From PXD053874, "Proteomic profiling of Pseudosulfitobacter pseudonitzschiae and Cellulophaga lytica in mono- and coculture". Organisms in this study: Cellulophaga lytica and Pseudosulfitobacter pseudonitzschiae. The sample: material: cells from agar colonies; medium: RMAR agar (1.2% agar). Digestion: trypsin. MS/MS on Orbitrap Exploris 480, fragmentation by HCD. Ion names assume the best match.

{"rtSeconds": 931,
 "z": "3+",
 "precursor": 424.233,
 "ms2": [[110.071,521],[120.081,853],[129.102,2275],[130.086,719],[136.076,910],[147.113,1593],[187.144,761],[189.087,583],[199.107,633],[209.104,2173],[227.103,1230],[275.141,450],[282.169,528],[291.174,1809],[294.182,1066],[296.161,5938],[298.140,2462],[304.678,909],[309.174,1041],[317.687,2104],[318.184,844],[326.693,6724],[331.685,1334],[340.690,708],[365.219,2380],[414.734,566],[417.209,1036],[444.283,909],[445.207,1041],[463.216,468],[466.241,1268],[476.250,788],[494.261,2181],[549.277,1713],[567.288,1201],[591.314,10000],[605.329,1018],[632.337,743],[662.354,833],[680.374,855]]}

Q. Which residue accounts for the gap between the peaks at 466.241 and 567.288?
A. Measured gap 101.047 versus residue mass 101.048: a match to threonine (T).

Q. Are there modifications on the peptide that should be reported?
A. Nope.

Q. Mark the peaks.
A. 110.071 -> immonium H, 120.081 -> immonium F, 129.102 -> y1-H2O, 130.086 -> y1-NH3, 147.113 -> y1, 199.107 -> int(PE-CO), 209.104 -> b2, 227.103 -> int(PE), 275.141 -> b5-H2O++, 294.182 -> y2, 296.161 -> y5++, 298.140 -> int(PEA), 331.685 -> b6-H2O++, 340.690 -> b6++, 365.219 -> y3, 445.207 -> int(PEAF), 466.241 -> b4, 476.250 -> y4-H2O, 494.261 -> y4, 549.277 -> b5-H2O, 567.288 -> b5, 591.314 -> y5, 680.374 -> b6

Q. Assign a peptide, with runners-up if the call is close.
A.
#1 AHKETLPEAFK: 0.99

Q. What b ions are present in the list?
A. b2, b4, b5 and b6.